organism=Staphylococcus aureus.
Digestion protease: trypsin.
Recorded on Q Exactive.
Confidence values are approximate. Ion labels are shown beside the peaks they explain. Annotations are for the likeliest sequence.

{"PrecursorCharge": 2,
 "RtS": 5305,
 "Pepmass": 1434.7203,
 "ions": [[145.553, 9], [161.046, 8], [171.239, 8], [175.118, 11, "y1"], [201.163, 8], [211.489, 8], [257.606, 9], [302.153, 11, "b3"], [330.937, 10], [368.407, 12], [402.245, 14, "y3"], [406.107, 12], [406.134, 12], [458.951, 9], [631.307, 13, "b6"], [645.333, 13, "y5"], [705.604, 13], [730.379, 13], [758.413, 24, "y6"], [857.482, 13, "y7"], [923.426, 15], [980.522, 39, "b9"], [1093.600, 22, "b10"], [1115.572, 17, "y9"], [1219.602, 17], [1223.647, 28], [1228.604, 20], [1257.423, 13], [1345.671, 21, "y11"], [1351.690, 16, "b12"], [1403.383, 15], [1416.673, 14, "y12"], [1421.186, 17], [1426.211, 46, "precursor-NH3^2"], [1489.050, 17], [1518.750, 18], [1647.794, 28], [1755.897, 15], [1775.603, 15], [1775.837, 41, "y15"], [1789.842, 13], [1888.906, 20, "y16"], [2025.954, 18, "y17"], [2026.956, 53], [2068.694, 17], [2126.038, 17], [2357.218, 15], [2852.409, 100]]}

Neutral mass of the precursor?
2867.426 Da. Working: subtract the proton mass 1.00728 from the m/z, then multiply by 2.

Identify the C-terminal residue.
That is arginine (R).

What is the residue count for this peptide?
25 residues.

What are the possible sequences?
IGMISEIVHLEETATEEEVLNELNR
Probability: 0.98

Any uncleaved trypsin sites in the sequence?
No.

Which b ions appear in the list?
b3, b6, b9, b10 and b12.